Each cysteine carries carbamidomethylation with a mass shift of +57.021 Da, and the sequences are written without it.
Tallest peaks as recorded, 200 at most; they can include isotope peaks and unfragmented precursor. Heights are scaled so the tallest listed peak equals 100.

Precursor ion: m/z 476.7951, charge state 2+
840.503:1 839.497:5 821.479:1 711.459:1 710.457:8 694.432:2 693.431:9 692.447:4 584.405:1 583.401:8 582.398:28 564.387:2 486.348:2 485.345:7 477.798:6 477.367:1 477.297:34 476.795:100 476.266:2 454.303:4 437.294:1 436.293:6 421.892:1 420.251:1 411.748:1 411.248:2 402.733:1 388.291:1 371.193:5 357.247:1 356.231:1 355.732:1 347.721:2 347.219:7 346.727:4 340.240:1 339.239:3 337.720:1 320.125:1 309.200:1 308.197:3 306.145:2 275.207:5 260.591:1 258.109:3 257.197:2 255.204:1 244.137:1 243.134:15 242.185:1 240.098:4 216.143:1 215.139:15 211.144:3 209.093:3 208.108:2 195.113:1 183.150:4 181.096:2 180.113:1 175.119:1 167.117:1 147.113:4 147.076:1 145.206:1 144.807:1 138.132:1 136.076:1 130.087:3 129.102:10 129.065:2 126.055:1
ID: IEQPPLKK
Reliability: almost certain
Calculated mass: 951.5753 Da | Precursor error: +0.3 ppm | Explained intensity: 90% | Backbone bonds with an ion: 7 of 7 | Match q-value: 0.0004 | Organism: Dictyostelium discoideum | Precursor neutral mass: 951.576 Da | Residues whose order the peaks leave open: none
Fragment matches:
  129.10 y1-H2O
  130.09 y1-NH3
  147.11 y1
  167.12 int. PP-CO
  183.15 int. PL-CO
  195.11 int. PP
  211.14 int. PL
  215.14 a2
  216.14 a2 isotope
  240.10 int. EQ-H2O
  242.19 int. LK
  243.13 b2
  244.14 b2 isotope
  257.20 y2-H2O
  258.11 int. EQ
  275.21 y2
  308.20 int. PPL
  309.20 int. PPL isotope
  339.24 int. PLK
  340.24 int. PLK isotope
  347.22 y6-NH3++
  347.72 y6-NH3++ isotope
  355.73 y6++
  356.23 y6++ isotope
  371.19 b3
  388.29 y3
  411.25 y7-H2O++
  411.75 y7-H2O++ isotope
  420.25 y7++
  436.29 int. PPLK
  437.29 int. PPLK isotope
  476.80 precursor++
  477.30 precursor++ isotope
  477.80 precursor++ 2nd isotope
  485.35 y4
  486.35 y4 isotope
  582.40 y5
  583.40 y5 isotope
  584.41 y5 2nd isotope
  693.43 y6-NH3
  694.43 y6-NH3 isotope
  710.46 y6
  711.46 y6 isotope
  839.50 y7
  840.50 y7 isotope

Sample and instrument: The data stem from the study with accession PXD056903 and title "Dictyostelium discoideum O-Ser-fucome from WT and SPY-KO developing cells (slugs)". The biological source of the sample is Dictyostelium discoideum. O-fucosylated proteins of Dictyostelium discoideum slugs were captured by immunoprecipitation with anti-O-Ser-fucose antibodies. Wild-type AX3 was compared with a spy knockout lacking the O-fucosyltransferase, using three biological replicates with three technical replicates each. Sample details: strain: AX3; genotype: wild type; treatment: immunoprecipitation with anti-O-Ser-fucose antibody; extract: anti-FOS immunoprecipitate. Digest: trypsin. Acquired on Q Exactive Plus with HCD.